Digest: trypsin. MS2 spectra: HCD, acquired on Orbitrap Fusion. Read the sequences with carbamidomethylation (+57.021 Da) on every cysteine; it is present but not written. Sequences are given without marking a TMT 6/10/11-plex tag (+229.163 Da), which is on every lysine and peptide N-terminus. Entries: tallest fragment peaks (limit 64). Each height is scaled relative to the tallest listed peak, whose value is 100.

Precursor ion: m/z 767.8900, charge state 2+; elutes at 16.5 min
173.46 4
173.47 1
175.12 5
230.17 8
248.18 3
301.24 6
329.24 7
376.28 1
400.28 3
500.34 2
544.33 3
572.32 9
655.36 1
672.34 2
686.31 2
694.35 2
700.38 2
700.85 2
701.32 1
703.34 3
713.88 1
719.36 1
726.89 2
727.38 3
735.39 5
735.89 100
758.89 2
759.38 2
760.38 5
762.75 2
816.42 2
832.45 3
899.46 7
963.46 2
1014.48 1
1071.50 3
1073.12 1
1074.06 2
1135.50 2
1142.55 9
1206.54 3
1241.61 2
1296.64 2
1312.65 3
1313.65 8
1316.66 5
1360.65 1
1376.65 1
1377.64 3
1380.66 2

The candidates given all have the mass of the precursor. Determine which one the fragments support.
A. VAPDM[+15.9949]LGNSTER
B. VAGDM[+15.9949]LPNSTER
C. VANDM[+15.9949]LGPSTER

Answer: B

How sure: 0.99
Peak annotations:
| m/z | ion |
|---|---|
| 175.12 | y1 |
| 230.17 | intact tag |
| 301.24 | a1 |
| 329.24 | b1 |
| 400.28 | b2 |
| 544.33 | a4 |
| 572.32 | b4 |
| 655.36 | b5-CH4SO |
| 686.31 | y6-NH3 |
| 703.34 | y6 |
| 719.36 | b5 |
| 735.89 | precursor-CH4SO++ |
| 758.89 | precursor-H2O++ |
| 759.38 | precursor-H2O++ 13C |
| 816.42 | y7 |
| 832.45 | b6 |
| 899.46 | y8-CH4SO |
| 963.46 | y8 |
| 1014.48 | y9-CH4SO |
| 1071.50 | y10-CH4SO |
| 1135.50 | y10 |
| 1142.55 | y11-CH4SO |
| 1206.54 | y11 |
| 1360.65 | b11 |